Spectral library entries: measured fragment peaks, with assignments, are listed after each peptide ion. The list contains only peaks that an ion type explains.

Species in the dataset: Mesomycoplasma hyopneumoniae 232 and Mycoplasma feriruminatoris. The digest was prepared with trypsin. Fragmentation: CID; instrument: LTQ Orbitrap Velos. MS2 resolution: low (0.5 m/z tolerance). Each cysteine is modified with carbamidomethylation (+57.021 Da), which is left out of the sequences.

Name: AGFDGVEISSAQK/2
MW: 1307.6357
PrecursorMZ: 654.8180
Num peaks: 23
346.16 9 y3
391.17 19 b4
433.22 21 y4
502.28 7 y5-H2O
519.26 12 a6
520.29 56 y5
521.35 7 y5 isotope
529.23 11 b6-H2O
547.29 18 b6
548.31 5 b6 isotope
676.42 6 b7
744.49 6 y7-H2O
762.43 100 y7
763.40 19 y7 isotope
771.38 5 b8-H2O
789.33 17 b8
858.44 5 b9-H2O
861.40 16 y8
876.37 10 b9
918.49 40 y9
919.58 10 y9 isotope
1033.57 19 y10
1034.52 8 b11
Reliability: 90%

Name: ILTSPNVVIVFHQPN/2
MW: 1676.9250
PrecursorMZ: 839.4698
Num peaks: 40
397.29 13 b4-H2O
495.31 26 y4
496.33 7 y4 isotope
512.34 23 b5
598.39 8 a6
625.40 29 y5-NH3
632.55 64 y11(2+)
642.35 46 y5
643.39 16 y5 isotope
675.95 19 y12(2+)
726.54 24 y13(2+)
741.43 100 y6
742.39 35 y6 isotope
806.53 27 b8-H2O
854.52 41 y7
855.59 22 y7 isotope
919.55 17 b9-H2O
937.70 21 b9
938.66 13 b9 isotope
953.60 95 y8
954.56 44 y8 isotope
1018.69 12 b10-H2O
1034.63 10 y9-H2O
1035.66 11 y9-NH3
1036.74 15 b10
1037.75 7 b10 isotope
1052.75 10 y9
1053.66 8 y9 isotope
1165.76 9 b11-H2O
1166.72 10 y10
1183.81 8 b11
1263.74 73 y11
1264.82 55 y11 isotope
1350.75 21 y12
1351.89 13 y12 isotope
1431.02 7 b13-H2O
1448.99 15 b13
1450.03 17 b13 isotope
1451.85 29 y13
1452.97 22 y13 isotope
Reliability: 99%

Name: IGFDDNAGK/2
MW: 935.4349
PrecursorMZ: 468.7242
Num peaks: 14
171.07 14 b2
383.73 38 y7(2+)
389.23 11 y4
403.24 32 y8-H2O(2+)
433.28 16 b4
504.27 21 y5
548.18 8 b5
619.30 49 y6
620.29 9 y6 isotope
748.41 7 y7-H2O
766.38 76 y7
767.36 24 y7 isotope
823.37 100 y8
824.39 29 y8 isotope
Reliability: 99%